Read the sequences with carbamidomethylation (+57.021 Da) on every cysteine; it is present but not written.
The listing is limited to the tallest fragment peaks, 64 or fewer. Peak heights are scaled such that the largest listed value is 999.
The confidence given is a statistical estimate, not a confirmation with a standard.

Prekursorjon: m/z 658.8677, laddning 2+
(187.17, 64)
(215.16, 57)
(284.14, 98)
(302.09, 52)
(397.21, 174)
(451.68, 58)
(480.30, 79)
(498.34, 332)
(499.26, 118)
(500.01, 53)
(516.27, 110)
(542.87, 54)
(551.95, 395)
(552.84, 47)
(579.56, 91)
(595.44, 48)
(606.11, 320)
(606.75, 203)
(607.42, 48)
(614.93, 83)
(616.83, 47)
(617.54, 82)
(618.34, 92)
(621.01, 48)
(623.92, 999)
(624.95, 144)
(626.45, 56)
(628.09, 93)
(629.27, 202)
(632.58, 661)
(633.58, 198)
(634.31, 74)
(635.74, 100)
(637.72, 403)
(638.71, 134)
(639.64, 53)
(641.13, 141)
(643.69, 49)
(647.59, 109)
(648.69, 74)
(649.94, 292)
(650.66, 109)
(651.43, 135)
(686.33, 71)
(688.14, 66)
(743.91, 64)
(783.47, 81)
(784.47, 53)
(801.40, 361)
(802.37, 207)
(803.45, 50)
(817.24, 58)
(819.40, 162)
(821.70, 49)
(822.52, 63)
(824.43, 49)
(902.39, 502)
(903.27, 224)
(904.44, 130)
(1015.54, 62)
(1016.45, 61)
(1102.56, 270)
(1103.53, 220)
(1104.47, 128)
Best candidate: TISITN[Deamidated]GMPILR
How sure: 0.99
Chemical formula: C57H101N15O18S; Theoretical neutral mass: 1315.7170 Da; Precursor error: +2.9 ppm; Bonds covered: 7 of 11
Fragment ions: 498.34 y4 | 629.27 y5 +M | 686.33 y6 +G | 801.40 y7 +N[Deamidated] | 902.39 y8 +T | 451.68 y8^2+ | 1015.54 y9 +I | 1102.56 y10 +S | 551.95 y10^2+ | 215.16 b2 +TI | 302.09 b3 +S | 516.27 b5 +IT | 819.40 b8 +N[Deamidated]GM | 480.30 y4-H2O | 284.14 b3-H2O | 397.21 b4-H2O | 187.17 a2 | 649.94 precursor-H2O^2+ | 499.26 y4 isotope | 903.27 y8 isotope | 1103.53 y10 isotope

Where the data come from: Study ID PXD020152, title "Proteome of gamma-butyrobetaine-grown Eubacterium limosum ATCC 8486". Sample source (organism): Eubacterium limosum. Proteins were subjected to digestion with trypsin. Analysis was carried out on Orbitrap Fusion. Fragment m/z values are accurate only to about 0.5.